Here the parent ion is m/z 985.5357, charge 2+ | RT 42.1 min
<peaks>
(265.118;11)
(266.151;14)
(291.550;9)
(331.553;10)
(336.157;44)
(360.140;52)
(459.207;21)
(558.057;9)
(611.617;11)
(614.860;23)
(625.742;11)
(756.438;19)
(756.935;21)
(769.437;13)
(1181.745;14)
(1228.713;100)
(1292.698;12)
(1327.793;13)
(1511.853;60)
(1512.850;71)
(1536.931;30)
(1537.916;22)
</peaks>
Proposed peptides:
1. TEEVPSVPLTQMIALVSR, about even, 60%
Measured neutral mass: 1969.057 Da
Annotation:
b3: 360.140
b4: 459.207
y11++: 614.860
y14++: 756.438
y14++ M+1: 756.935
y11: 1228.713
y12: 1327.793
y14: 1511.853
y14 M+1: 1512.850

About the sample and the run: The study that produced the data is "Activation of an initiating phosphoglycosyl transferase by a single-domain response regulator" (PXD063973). Derived from Myxococcus xanthus DK 1622. Experimental condition: strain: DK1622 background; material: cells. Digestion was done with trypsin. MS/MS on Orbitrap Exploris 480, fragmentation by HCD.